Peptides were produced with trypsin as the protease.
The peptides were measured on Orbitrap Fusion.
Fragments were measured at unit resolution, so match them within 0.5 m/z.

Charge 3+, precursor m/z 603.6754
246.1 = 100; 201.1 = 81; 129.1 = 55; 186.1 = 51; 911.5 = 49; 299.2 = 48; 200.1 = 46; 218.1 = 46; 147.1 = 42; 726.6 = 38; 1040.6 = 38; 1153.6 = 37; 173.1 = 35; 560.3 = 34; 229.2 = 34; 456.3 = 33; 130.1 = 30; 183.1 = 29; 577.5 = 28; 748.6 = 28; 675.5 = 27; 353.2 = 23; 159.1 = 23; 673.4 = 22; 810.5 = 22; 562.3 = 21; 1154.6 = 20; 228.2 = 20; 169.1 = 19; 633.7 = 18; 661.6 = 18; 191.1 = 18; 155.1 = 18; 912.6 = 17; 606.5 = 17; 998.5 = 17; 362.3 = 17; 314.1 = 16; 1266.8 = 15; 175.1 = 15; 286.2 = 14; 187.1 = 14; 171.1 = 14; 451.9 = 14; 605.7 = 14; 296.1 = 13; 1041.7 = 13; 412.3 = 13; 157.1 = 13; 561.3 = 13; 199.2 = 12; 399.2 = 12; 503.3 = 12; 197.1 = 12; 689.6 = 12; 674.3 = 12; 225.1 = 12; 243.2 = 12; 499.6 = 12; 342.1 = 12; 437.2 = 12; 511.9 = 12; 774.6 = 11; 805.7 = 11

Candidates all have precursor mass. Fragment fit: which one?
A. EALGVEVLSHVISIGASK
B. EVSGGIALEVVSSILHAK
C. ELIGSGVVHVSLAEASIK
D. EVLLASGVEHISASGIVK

EALGVEVLSHVISIGASK, labeled A. Matched b and y fragment ions: 13 for A, 5 for B, 5 for C and 10 for D.

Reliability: 0.98
Interpreted peaks:
y_1+	147.1
y_4+	362.3
y_6+	562.3
y_7+	675.5
y_8+	774.6
y_9+	911.5
y_9++	456.3
y_10+	998.5
y_15++	748.6
b_2+	201.1
b_3+	314.1
y_1-H2O+	129.1
b_2-H2O+	183.1
b_3-H2O+	296.1
b_4-H2O+	353.2
a_2+	173.1
a_3+	286.2
y_15+++ or y_10++	499.6
y_9+ M+1	912.6